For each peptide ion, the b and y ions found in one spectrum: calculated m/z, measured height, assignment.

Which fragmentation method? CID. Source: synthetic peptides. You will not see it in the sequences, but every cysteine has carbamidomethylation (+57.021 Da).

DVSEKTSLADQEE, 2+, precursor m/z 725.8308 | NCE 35
```text
215.103(20) [b2]
277.103(100) [y2]
302.135(30) [b3]
374.180(20) [b7 2+]
405.162(110) [y3]
430.722(30) [b8 2+]
431.177(60) [b4]
520.189(539) [y4]
523.754(20) [b10 2+]
559.272(100) [b5]
575.267(30) [y10 2+]
587.783(60) [b11 2+]
591.226(549) [y5]
618.783(440) [y11 2+]
652.304(849) [b12 2+]
660.320(180) [b6]
668.317(10) [y12 2+]
704.310(210) [y6]
747.352(160) [b7]
791.342(190) [y7]
860.436(729) [b8]
892.389(200) [y8]
931.473(999) [b9]
1020.484(140) [y9]
1046.500(320) [b10]
1149.527(80) [y10]
1174.559(300) [b11]
1236.559(150) [y11]
1303.601(70) [b12]
```

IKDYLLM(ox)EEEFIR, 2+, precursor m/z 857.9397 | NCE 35
```text
242.186(10) [b2]
288.203(60) [y2]
357.213(190) [b3]
435.271(340) [y3]
485.221(20) [y7 2+]
520.277(140) [b4]
541.763(10) [y8 2+]
564.314(230) [y4]
598.305(30) [y9 2+]
633.361(310) [b5]
693.357(270) [y5]
737.350(10) [y11 2+]
746.445(420) [b6]
770.884(20) [b12 2+]
801.398(470) [y12 2+]
822.399(500) [y6]
893.480(120) [b7]
969.435(689) [y7]
1022.523(130) [b8]
1082.519(999) [y8]
1151.565(120) [b9]
1195.603(380) [y9]
1280.608(160) [b10]
1358.666(360) [y10]
1427.676(80) [b11]
1473.693(649) [y11]
1540.760(210) [b12]
```

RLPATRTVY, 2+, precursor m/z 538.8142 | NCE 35
```text
182.081(400) [y1]
281.150(290) [y2]
348.219(20) [b6 2+]
398.743(270) [b7 2+]
404.222(20) [y7 2+]
448.277(999) [b8 2+]
796.479(270) [b7]
807.436(50) [y7]
895.547(500) [b8]
920.520(20) [y8]
```

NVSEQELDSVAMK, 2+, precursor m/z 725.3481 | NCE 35
```text
214.119(70) [b2]
278.153(60) [y2]
301.151(50) [b3]
349.190(180) [y3]
430.193(80) [b4]
446.726(30) [y8 2+]
448.259(60) [y4]
510.755(20) [y9 2+]
535.291(200) [y5]
558.252(90) [b5]
575.276(20) [y10 2+]
618.792(210) [y11 2+]
650.318(350) [y6]
668.327(220) [y12 2+]
687.294(130) [b6]
763.402(250) [y7]
800.378(90) [b7]
892.444(350) [y8]
915.405(140) [b8]
1002.437(60) [b9]
1020.503(549) [y9]
1101.506(110) [b10]
1149.546(240) [y10]
1172.543(70) [b11]
1236.578(999) [y11]
1303.583(70) [b12]
```

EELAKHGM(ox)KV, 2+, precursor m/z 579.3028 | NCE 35
```text
246.181(57) [y2]
259.092(148) [b2]
372.177(136) [b3]
393.217(91) [y3]
393.718(79) [y7 2+]
443.214(79) [b4]
450.238(999) [y4]
456.716(79) [b8 2+]
514.781(227) [y9 2+]
520.763(942) [b9 2+]
587.297(352) [y5]
708.367(45) [b6]
715.392(182) [y6]
786.429(272) [y7]
899.513(136) [y8]
912.424(170) [b8]
```

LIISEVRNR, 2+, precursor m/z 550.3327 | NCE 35
```text
175.119(179) [y1]
227.175(666) [b2]
272.669(512) [y4 2+]
289.162(205) [y2]
337.191(51) [y5 2+]
340.259(102) [b3]
380.707(205) [y6 2+]
427.292(77) [b4]
437.249(999) [y7 2+]
445.263(102) [y3]
463.277(77) [b8 2+]
493.791(435) [y8 2+]
544.331(307) [y4]
655.403(51) [b6]
673.374(102) [y5]
760.406(487) [y6]
811.504(256) [b7]
873.490(435) [y7]
925.547(461) [b8]
```

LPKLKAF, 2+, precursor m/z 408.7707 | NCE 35
```text
166.086(110) [y1]
211.144(70) [b2]
226.665(30) [b4 2+]
237.123(50) [y2]
303.702(280) [y5 2+]
326.231(60) [b6 2+]
339.239(30) [b3]
352.229(999) [y6 2+]
365.218(40) [y3]
452.323(30) [b4]
478.302(90) [y4]
580.418(60) [b5]
606.397(200) [y5]
651.455(50) [b6]
703.450(180) [y6]
```

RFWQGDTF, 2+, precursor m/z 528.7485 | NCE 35
```text
166.086(430) [y1]
267.134(410) [y2]
304.177(110) [b2]
309.661(20) [b4 2+]
338.172(50) [b5 2+]
382.161(280) [y3]
395.685(70) [b6 2+]
439.182(180) [y4]
446.209(959) [b7 2+]
490.256(220) [b3]
567.241(170) [y5]
618.315(579) [b4]
675.336(80) [b5]
753.320(60) [y6]
790.363(519) [b6]
891.411(999) [b7]
```

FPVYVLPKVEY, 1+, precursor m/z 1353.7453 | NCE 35
```text
410.192(20) [y3]
507.260(30) [b4]
538.287(50) [y4]
606.329(150) [b5]
635.340(939) [y5]
719.413(719) [b6]
748.424(320) [y6]
816.465(20) [b7]
847.492(80) [y7]
944.560(170) [b8]
1010.556(210) [y8]
1043.629(999) [b9]
1109.624(70) [y9]
1172.671(919) [b10]
1206.677(30) [y10]
```

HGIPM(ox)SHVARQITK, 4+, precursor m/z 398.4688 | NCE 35
```text
147.113(74) [y1]
195.088(74) [b2]
203.116(111) [b4 2+]
248.160(37) [y2]
276.634(74) [b5 2+]
308.172(296) [b3]
318.194(185) [y8 3+]
347.205(111) [y9 3+]
358.724(148) [y6 2+]
368.191(148) [b10 3+]
388.679(111) [b7 2+]
405.224(74) [b4]
408.259(222) [y7 2+]
410.877(111) [b11 3+]
428.568(555) [y11 3+]
438.213(74) [b8 2+]
448.572(333) [b12 3+]
473.732(111) [b9 2+]
476.788(592) [y8 2+]
482.254(999) [b13 3+]
485.270(37) [y13 3+]
520.304(407) [y9 2+]
552.260(74) [b5]
593.822(37) [y10 2+]
615.812(37) [b11 2+]
642.348(222) [y11 2+]
672.354(74) [b12 2+]
```

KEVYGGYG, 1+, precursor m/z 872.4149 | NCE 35
```text
258.145(40) [b2]
353.146(30) [y4]
357.213(110) [b3]
516.209(120) [y5]
520.277(220) [b4]
577.298(190) [b5]
615.277(90) [y6]
634.320(260) [b6]
744.320(50) [y7]
797.383(999) [b7]
```

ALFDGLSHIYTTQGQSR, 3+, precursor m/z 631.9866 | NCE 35
```text
262.151(66) [y2]
288.148(26) [y5 2+]
332.197(13) [b3]
338.672(66) [y6 2+]
389.196(118) [y7 2+]
390.210(53) [y3]
421.214(26) [b8 2+]
447.224(368) [b4]
470.728(26) [y8 2+]
477.756(53) [b9 2+]
527.270(39) [y9 2+]
559.287(118) [b10 2+]
575.290(171) [y5]
595.799(131) [y10 2+]
609.811(302) [b11 2+]
617.329(184) [b6]
639.315(26) [y11 2+]
660.335(53) [b12 2+]
676.337(92) [y6]
695.857(26) [y12 2+]
704.361(79) [b7]
724.364(434) [b13 2+]
752.875(92) [b14 2+]
777.385(223) [y7]
781.882(171) [y14 2+]
816.904(171) [b15 2+]
841.420(66) [b8]
855.416(999) [y15 2+]
860.420(39) [b16 2+]
911.958(13) [y16 2+]
940.448(53) [y8]
954.504(131) [b9]
1053.532(13) [y9]
1117.568(92) [b10]
1218.615(26) [b11]
```

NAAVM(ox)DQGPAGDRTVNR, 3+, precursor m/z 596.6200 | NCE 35
```text
186.087(60) [b2]
257.124(120) [b3]
323.193(10) [y5 2+]
356.193(60) [b4]
409.217(50) [y7 2+]
493.262(60) [y9 2+]
503.228(20) [b5]
521.773(170) [y10 2+]
585.802(110) [y11 2+]
618.255(20) [b6]
643.316(220) [y12 2+]
716.833(909) [y13 2+]
746.314(20) [b7]
766.368(629) [y14 2+]
801.886(999) [y15 2+]
803.335(40) [b8]
837.405(20) [y16 2+]
```